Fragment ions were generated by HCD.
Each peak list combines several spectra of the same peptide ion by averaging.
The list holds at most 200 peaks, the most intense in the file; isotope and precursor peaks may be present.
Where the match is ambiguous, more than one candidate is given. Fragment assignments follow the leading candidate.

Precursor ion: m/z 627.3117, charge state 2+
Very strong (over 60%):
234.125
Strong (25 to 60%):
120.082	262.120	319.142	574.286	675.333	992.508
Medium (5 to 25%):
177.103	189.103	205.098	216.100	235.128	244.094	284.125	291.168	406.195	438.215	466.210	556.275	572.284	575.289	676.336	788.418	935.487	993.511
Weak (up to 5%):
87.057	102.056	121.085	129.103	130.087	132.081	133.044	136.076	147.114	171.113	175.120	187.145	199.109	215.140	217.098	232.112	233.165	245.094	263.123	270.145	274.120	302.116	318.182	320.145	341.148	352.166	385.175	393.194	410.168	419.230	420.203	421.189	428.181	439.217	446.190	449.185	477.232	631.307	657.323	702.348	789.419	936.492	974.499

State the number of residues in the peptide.
Residues: 12.

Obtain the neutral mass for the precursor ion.
The value is 1252.609 Da, the product of (m/z − 1.00728) and 2.

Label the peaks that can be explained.
| m/z | ion |
|---|---|
| 147.114 | y1 +K |
| 291.168 | y3 +GS |
| 406.195 | y4 +D |
| 477.232 | y5 +A |
| 574.286 | y6 +P |
| 675.333 | y7 +T |
| 788.418 | y8 +I |
| 935.487 | y9 +F |
| 992.508 | y10 +G |
| 262.120 | b2 +[Carbamidomethyl]-GF |
| 319.142 | b3 +G |
| 466.210 | b4 +F |
| 129.103 | y1-H2O |
| 130.087 | y1-NH3 |
| 556.275 | y6-H2O |
| 657.323 | y7-H2O |
| 974.499 | y10-H2O |
| 87.057 | a1 |
| 234.125 | a2 |
| 438.215 | a4 |
| 171.113 | internal-TP-CO |
| 177.103 | internal-FG-CO |
| 187.145 | internal-IT-CO |
| 199.109 | internal-TP |
| 205.098 | internal-FG |
| 215.140 | internal-IT |
| 244.094 | internal-ADG |
| 270.145 | internal-TPA |
| 284.125 | internal-PAD |
| 318.182 | internal-GFI |
| 341.148 | internal-PADG |
| 352.166 | internal-FGF |
| 385.175 | internal-TPAD |
| 419.230 | internal-GFIT |
| 428.181 | internal-PADGS |
| 120.082 | imm(F) |
| 121.085 | imm(F) isotope |
| 235.128 | a2 isotope |
| 263.123 | b2 isotope |
| 320.145 | b3 isotope |
| 439.217 | a4 isotope |
| 575.289 | y6 isotope |
| 676.336 | y7 isotope |
| 789.419 | y8 isotope |
| 936.492 | y9 isotope |
| 993.511 | y10 isotope |

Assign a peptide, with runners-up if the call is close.
[Carbamidomethyl]-GFGFITPADGSK
P(correct): 0.99